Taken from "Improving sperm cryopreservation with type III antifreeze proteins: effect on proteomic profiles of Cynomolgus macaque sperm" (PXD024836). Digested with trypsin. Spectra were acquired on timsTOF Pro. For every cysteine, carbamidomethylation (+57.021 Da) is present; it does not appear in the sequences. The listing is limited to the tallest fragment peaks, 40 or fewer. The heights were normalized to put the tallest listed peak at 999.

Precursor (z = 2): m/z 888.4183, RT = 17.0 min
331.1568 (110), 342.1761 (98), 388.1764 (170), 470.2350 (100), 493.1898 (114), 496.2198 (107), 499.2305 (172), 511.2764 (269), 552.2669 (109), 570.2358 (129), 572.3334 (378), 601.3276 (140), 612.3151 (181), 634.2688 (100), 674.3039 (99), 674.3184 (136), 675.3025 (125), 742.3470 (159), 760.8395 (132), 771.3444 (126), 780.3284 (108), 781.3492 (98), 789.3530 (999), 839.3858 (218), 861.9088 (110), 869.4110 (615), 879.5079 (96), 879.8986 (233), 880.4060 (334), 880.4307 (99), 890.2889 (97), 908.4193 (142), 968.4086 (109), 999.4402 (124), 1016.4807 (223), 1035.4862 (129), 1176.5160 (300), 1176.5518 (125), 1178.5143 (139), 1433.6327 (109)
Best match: VVGSSGLCFQETHAGAR
Estimated probability: 99%
Modifications: only the fixed ones; Mass error: -11.3 ppm; Explained intensity: 53%; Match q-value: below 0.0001; Stretches of unproven order: S5-L7, H13-R17
Annotation:
331.1568 110 int(VGSS)
342.1761 98 unknown
388.1764 170 unknown
470.2350 100 unknown
493.1898 114 unknown
496.2198 107 unknown
499.2305 172 unknown
511.2764 269 y5
552.2669 109 unknown
570.2358 129 unknown
572.3334 378 unknown
601.3276 140 unknown
612.3151 181 y6
634.2688 100 unknown
674.3039 99 unknown
674.3184 136 unknown
675.3025 125 unknown
742.3470 159 b8-H2O
760.8395 132 y14 2+
771.3444 126 unknown
780.3284 108 unknown
781.3492 98 unknown
789.3530 999 y15 2+
839.3858 218 unknown
861.9088 110 unknown
869.4110 615 y8
879.5079 96 unknown
879.8986 233 precursor-NH3 2+
880.4060 334 precursor-NH3 2+ iso1
880.4307 99 unknown
890.2889 97 unknown
908.4193 142 unknown
968.4086 109 unknown
999.4402 124 y9-NH3
1016.4807 223 y9
1035.4862 129 b10
1176.5160 300 y10
1176.5518 125 unknown
1178.5143 139 unknown
1433.6327 109 y13